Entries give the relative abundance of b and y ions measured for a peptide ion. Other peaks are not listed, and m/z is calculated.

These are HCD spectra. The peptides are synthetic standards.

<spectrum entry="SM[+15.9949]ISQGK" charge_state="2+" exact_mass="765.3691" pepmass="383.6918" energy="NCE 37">
<mz>147.113 204.134 235.075 332.193 348.159 419.225 532.309</mz>
<I>0.284 0.927 0.448 0.219 0.064 1.000 0.449</I>
<annotation>"y(1)" "y(2)" "b(2)" "y(3)" "b(3)" "y(4)" "y(5)"</annotation>
</spectrum>

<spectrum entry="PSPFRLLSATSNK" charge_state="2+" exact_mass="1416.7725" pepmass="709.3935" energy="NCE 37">
<mz>147.113 185.092 261.156 348.188 585.314 617.351 811.482 969.552 1070.599 1157.631 1233.695</mz>
<I>1.000 0.492 0.866 0.509 0.290 0.582 0.306 0.460 0.398 0.461 0.518</I>
<annotation>"y(1)" "b(2)" "y(2)" "y(3)" "b(5)" "y(11)^2+" "b(7)" "b(9)" "b(10)" "b(11)" "y(11)"</annotation>
</spectrum>

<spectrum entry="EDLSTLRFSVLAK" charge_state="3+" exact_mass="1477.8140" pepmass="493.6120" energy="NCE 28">
<mz>147.113 218.150 245.077 259.171 331.234 410.756 430.302 467.298 517.334 517.821 561.338 617.880 664.403 675.393 1148.595</mz>
<I>0.047 0.049 0.036 0.002 0.028 0.057 0.012 0.146 0.019 0.434 1.000 0.255 0.029 0.088 0.002</I>
<annotation>"y(1)" "y(2)" "b(2)" "y(5)^2+" "y(3)" "y(7)^2+" "y(4)" "y(8)^2+" "y(5)" "y(9)^2+" "y(10)^2+" "y(11)^2+" "y(6)" "y(12)^2+" "b(10)"</annotation>
</spectrum>

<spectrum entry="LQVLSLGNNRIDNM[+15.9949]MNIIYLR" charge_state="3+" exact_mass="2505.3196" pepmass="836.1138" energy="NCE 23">
<mz>175.119 242.150 288.203 341.218 454.302 541.334 654.419 784.408 792.912 841.429 898.451 915.453 926.961 983.503 1027.020 1083.562 1133.096 1411.707</mz>
<I>0.043 0.858 0.034 0.449 0.102 0.042 0.042 0.041 0.060 0.060 0.122 0.046 0.646 0.383 0.910 0.789 1.000 0.062</I>
<annotation>"y(1)" "b(2)" "y(2)" "b(3)" "b(4)" "b(5)" "b(6)" "y(12)^2+" "b(14)^2+" "y(13)^2+" "y(14)^2+" "b(16)^2+" "y(15)^2+" "y(16)^2+" "y(17)^2+" "y(18)^2+" "y(19)^2+" "y(11)"</annotation>
</spectrum>

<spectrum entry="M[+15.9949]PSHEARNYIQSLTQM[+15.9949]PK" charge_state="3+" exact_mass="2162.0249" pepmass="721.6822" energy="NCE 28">
<mz>147.113 244.166 245.095 332.127 391.201 469.186 519.260 551.740 598.229 608.282 620.307 672.312 715.828 733.391 772.370 783.409 820.423 822.894 847.930 916.460 948.482 959.976 1008.502 1061.566</mz>
<I>0.236 1.000 0.510 0.096 0.087 0.065 0.131 0.737 0.096 0.490 0.610 0.667 0.246 0.260 0.234 0.359 0.704 0.121 0.493 0.693 0.821 0.376 0.260 0.106</I>
<annotation>"y(1)" "y(2)" "b(2)" "b(3)" "y(3)" "b(4)" "y(4)" "b(9)^2+" "b(5)" "b(10)^2+" "y(5)" "b(11)^2+" "b(12)^2+" "y(6)" "b(13)^2+" "y(13)^2+" "y(7)" "b(14)^2+" "y(14)^2+" "y(15)^2+" "y(8)" "y(16)^2+" "y(17)^2+" "y(9)"</annotation>
</spectrum>

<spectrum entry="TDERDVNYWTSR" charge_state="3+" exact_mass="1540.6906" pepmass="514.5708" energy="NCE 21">
<mz>175.119 182.103 217.082 262.151 275.143 309.130 356.674 358.664 363.199 413.696 415.686 497.217 502.226 549.278 590.257 598.794 617.253 640.781 663.315 712.341 716.321 720.829 826.384 830.364 993.427</mz>
<I>0.045 0.017 0.077 0.110 0.158 0.034 0.180 0.050 1.000 0.041 0.235 0.210 0.005 0.868 0.078 0.019 0.062 0.013 0.194 0.267 0.151 0.084 0.058 0.337 0.181</I>
<annotation>"y(1)" "y(3)^2+" "b(2)" "y(2)" "y(4)^2+" "b(5)^2+" "y(5)^2+" "b(6)^2+" "y(3)" "y(6)^2+" "b(7)^2+" "b(8)^2+" "b(4)" "y(4)" "b(9)^2+" "y(9)^2+" "b(5)" "b(10)^2+" "y(10)^2+" "y(5)" "b(6)" "y(11)^2+" "y(6)" "b(7)" "b(8)"</annotation>
</spectrum>

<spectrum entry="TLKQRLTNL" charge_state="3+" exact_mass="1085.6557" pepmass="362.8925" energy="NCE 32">
<mz>132.102 215.139 314.200 370.742 421.266 471.293 478.288 627.394 740.478 744.436 841.525</mz>
<I>0.981 0.745 0.665 0.291 0.161 0.197 0.424 1.000 0.152 0.112 0.099</I>
<annotation>"y(1)" "b(2)" "b(5)^2+" "b(6)^2+" "b(7)^2+" "b(4)" "b(8)^2+" "b(5)" "b(6)" "y(6)" "b(7)"</annotation>
</spectrum>

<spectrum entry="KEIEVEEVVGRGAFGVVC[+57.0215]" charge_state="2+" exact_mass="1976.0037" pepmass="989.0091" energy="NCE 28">
<mz>179.048 258.145 278.117 371.229 434.207 500.271 581.275 599.340 634.846 663.357 698.875 709.334 728.383 772.409 800.920 850.454 857.425 865.435 899.989 922.456 956.494 1021.525 1055.562 1112.583 1120.593 1249.636 1268.684 1325.706 1378.678 1396.743 1477.747 1543.812 1600.833 1606.789 1699.901 1719.873 1798.970 1848.916</mz>
<I>0.441 0.112 0.480 0.230 0.058 0.126 0.034 0.274 0.024 0.024 0.062 0.034 0.167 0.110 0.333 1.000 0.152 0.038 0.970 0.478 0.212 0.369 0.195 0.030 0.257 0.251 0.112 0.039 0.457 0.136 0.233 0.132 0.039 0.170 0.116 0.109 0.034 0.047</I>
<annotation>"y(1)" "b(2)" "y(2)" "b(3)" "y(4)" "b(4)" "y(5)" "b(5)" "b(11)^2+" "b(12)^2+" "b(13)^2+" "y(7)" "b(6)" "b(14)^2+" "b(15)^2+" "b(16)^2+" "b(7)" "y(8)" "b(17)^2+" "y(9)" "b(8)" "y(10)" "b(9)" "b(10)" "y(11)" "y(12)" "b(11)" "b(12)" "y(13)" "b(13)" "y(14)" "b(14)" "b(15)" "y(15)" "b(16)" "y(16)" "b(17)" "y(17)"</annotation>
</spectrum>

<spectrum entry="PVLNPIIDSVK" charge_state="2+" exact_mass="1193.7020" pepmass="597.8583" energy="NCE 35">
<mz>147.113 197.128 246.181 310.213 333.213 386.234 424.255 443.256 448.240 521.308 561.324 634.392 674.408 747.476 771.461 862.503 885.504 949.535 998.588 1097.656</mz>
<I>0.195 1.000 0.039 0.277 0.155 0.119 0.225 0.026 0.156 0.024 0.158 0.028 0.040 0.012 0.679 0.022 0.306 0.021 0.442 0.080</I>
<annotation>"y(1)" "b(2)" "y(2)" "b(3)" "y(3)" "y(7)^2+" "b(4)" "y(8)^2+" "y(4)" "b(5)" "y(5)" "b(6)" "y(6)" "b(7)" "y(7)" "b(8)" "y(8)" "b(9)" "y(9)" "y(10)"</annotation>
</spectrum>

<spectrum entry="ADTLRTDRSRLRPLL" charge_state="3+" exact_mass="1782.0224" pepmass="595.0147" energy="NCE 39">
<mz>132.102 187.071 245.186 288.119 342.239 384.266 427.782 465.244 498.340 505.833 586.810 643.352 773.379 854.557</mz>
<I>0.384 0.366 0.092 0.319 0.218 0.062 0.185 0.148 0.169 1.000 0.104 0.102 0.784 0.057</I>
<annotation>"y(1)" "b(2)" "y(2)" "b(3)" "y(3)" "y(6)^2+" "y(7)^2+" "b(8)^2+" "y(4)" "y(8)^2+" "b(10)^2+" "b(11)^2+" "b(7)" "y(7)"</annotation>
</spectrum>

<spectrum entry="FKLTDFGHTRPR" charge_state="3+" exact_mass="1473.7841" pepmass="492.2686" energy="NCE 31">
<mz>175.119 272.172 276.171 333.693 362.204 389.255 428.273 435.738 473.743 490.302 493.252 529.320 543.776 600.318 605.329 664.365 723.401 870.469</mz>
<I>0.012 0.026 0.094 0.012 0.012 0.038 0.004 0.351 0.005 0.004 0.058 0.008 0.340 1.000 0.019 0.096 0.036 0.007</I>
<annotation>"y(1)" "y(2)" "b(2)" "y(5)^2+" "y(6)^2+" "b(3)" "y(3)" "y(7)^2+" "b(8)^2+" "b(4)" "y(8)^2+" "y(4)" "y(9)^2+" "y(10)^2+" "b(5)" "y(11)^2+" "y(6)" "y(7)"</annotation>
</spectrum>

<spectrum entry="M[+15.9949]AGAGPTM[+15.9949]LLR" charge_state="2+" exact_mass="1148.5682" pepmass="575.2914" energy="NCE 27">
<mz>175.119 219.080 276.101 288.203 347.138 373.715 401.287 402.226 404.160 437.744 466.255 501.213 501.774 548.323 602.260 649.370 746.423 749.296 803.444 862.380 874.482 931.503 975.464 1002.540</mz>
<I>0.140 0.876 0.372 0.080 0.387 0.127 0.075 0.132 0.164 0.039 0.140 0.005 0.050 0.052 0.008 0.029 0.481 0.012 1.000 0.016 0.334 0.811 0.027 0.142</I>
<annotation>"y(1)" "b(2)" "b(3)" "y(2)" "b(4)" "y(6)^2+" "y(3)" "y(7)^2+" "b(5)" "y(8)^2+" "y(9)^2+" "b(6)" "y(10)^2+" "y(4)" "b(7)" "y(5)" "y(6)" "b(8)" "y(7)" "b(9)" "y(8)" "y(9)" "b(10)" "y(10)"</annotation>
</spectrum>

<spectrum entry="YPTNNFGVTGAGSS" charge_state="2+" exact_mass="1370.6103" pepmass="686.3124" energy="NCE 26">
<mz>106.050 193.082 250.103 261.123 321.140 378.162 479.210 635.299 737.325 794.347 893.415 994.463 1051.484 1122.521 1179.543</mz>
<I>0.143 0.819 0.321 0.058 0.115 0.427 0.879 0.164 0.385 0.294 1.000 0.505 0.830 0.775 0.687</I>
<annotation>"y(1)" "y(2)" "y(3)" "b(2)" "y(4)" "y(5)" "y(6)" "y(8)" "b(6)" "b(7)" "b(8)" "b(9)" "b(10)" "b(11)" "b(12)"</annotation>
</spectrum>